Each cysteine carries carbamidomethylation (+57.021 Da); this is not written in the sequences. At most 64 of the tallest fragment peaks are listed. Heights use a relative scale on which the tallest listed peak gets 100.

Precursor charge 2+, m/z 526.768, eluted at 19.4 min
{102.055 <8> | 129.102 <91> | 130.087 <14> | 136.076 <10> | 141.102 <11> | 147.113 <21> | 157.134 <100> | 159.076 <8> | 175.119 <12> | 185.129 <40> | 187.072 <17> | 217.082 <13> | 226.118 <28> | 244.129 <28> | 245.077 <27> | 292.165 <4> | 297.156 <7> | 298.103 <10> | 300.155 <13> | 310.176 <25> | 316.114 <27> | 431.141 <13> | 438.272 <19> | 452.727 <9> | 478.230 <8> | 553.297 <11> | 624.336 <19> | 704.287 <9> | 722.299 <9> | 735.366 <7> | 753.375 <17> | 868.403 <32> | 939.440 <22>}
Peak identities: 102.055 -> Imm-E, 129.102 -> y1-H2O, 130.087 -> y1-NH3, 136.076 -> Imm-Y, 147.113 -> y1, 157.134 -> a2, 159.076 -> AD-CO internal, 185.129 -> b2, 187.072 -> AD internal, 217.082 -> DE-CO internal, 244.129 -> DK internal, 245.077 -> DE internal, 292.165 -> y2-H2O, 298.103 -> ADE-H2O internal, 300.155 -> b3, 310.176 -> y2, 316.114 -> ADE internal, 431.141 -> DEAD internal, 438.272 -> y3, 478.230 -> ADKY internal, 553.297 -> y4, 624.336 -> y5, 735.366 -> y6-H2O, 753.375 -> y6, 868.403 -> y7, 939.440 -> y8
Proposed peptides:
1) LADEADKYK (confidence 99%)
Modifications: none; Formula: C46H73N11O17; Calculated monoisotopic mass: 1051.5186 Da; Cleavages seen: 8 of 8; Neutral mass: 1051.521 Da; Order not shown by the fragments: none

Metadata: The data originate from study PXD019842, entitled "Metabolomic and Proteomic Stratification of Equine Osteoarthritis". Species sampled: Equus caballus. Protein cleavage by trypsin. Data acquired on Q Exactive.